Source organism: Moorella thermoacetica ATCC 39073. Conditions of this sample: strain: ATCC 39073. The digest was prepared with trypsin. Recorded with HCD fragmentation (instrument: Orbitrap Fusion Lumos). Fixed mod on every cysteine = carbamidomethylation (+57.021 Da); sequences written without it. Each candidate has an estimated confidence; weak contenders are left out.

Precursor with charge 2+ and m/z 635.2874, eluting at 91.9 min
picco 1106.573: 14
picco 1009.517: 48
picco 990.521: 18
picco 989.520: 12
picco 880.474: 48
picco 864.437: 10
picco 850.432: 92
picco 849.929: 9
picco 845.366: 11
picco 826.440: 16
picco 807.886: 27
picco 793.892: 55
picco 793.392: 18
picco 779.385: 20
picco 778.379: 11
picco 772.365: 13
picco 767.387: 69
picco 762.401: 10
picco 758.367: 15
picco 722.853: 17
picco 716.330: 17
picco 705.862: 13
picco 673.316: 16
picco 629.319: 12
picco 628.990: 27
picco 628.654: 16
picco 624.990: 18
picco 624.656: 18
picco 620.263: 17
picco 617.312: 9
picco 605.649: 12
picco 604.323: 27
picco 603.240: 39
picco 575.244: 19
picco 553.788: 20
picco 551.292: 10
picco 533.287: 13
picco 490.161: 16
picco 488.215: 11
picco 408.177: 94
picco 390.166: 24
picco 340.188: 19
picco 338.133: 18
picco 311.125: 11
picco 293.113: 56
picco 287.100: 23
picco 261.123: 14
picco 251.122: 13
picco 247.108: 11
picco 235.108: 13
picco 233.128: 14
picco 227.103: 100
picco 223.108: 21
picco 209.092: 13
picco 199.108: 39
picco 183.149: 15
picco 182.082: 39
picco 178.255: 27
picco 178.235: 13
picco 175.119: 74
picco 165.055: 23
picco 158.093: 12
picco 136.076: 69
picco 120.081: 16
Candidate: DGNYGLIEPEY, probability 99%
Chemical formula: C57H80N12O21 | Bond coverage: 5 of 10 | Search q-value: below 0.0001 | Stretches of unproven order: D1-N3, Y4-L6, I7-E8
Annotation:
immonium Y	136.076
y1	182.082
b3	287.100
y2-H2O	293.113
y2	311.125
int(IEP)	340.188
y3-H2O	390.166
y3	408.177
b5-NH3	490.161
b6-NH3	603.240
b6	620.263
b7-NH3	716.330
b8-NH3	845.366